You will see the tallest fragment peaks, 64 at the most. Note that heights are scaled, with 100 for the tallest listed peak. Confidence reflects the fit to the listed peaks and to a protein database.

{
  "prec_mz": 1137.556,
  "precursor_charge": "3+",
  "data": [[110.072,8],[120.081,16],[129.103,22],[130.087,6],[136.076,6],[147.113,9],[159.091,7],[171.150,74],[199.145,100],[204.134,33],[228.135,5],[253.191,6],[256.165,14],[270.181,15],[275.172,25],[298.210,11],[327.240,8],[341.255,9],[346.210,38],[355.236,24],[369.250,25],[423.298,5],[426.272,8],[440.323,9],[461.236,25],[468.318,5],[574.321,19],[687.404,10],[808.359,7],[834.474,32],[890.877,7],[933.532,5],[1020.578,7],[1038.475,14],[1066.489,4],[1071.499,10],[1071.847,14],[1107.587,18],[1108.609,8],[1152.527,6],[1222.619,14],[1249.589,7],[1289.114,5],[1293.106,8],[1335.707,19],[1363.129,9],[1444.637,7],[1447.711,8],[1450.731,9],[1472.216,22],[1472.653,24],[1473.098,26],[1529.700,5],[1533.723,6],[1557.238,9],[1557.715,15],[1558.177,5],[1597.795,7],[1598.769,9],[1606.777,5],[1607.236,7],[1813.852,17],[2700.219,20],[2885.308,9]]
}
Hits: {"VVVGLGWDTNKYDGGHDFDLDSSVFLLDAAGK": "99%"}
Mods: none
Share of listed intensity explained: 76%
Backbone bonds with an ion: 22 of 31
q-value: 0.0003
Taxon: Bacillus subtilis
Stretches of unproven order: G6-W7, T9-D13, G14-D17
Fragment matches: 110.07: immonium H, 120.08: immonium F, 129.10: y1-H2O, 130.09: y1-NH3, 136.08: immonium Y, 147.11: y1, 159.09: immonium W, 171.15: a2, 199.15: b2, 204.13: y2, 228.14: GLG internal, 256.17: VVG internal, 270.18: VGL internal, 275.17: y3, 298.21: b3, 327.24: a4, 346.21: y4, 355.24: b4, 369.25: VVGL internal, 440.32: a5, 461.24: y5, 468.32: b5, 574.32: y6, 687.40: y7, 834.47: y8, 933.53: y9, 1020.58: y10, 1038.48: b19 2+, 1107.59: y11, 1152.53: b21 2+, 1222.62: y12, 1289.11: b24 2+, 1293.11: y24 2+, 1335.71: y13, 1447.71: b13, 1450.73: y14, 1557.24: y29 2+, 1597.80: y15, 1606.78: y30 2+, 1813.85: b17, 2700.22: y25

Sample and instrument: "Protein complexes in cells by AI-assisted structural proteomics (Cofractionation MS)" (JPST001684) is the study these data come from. The sample was obtained from Bacillus subtilis subsp. subtilis str. 168. Conditions of this sample: strain: 168. The proteins had been digested by trypsin. What were the spectra measured on? Q Exactive.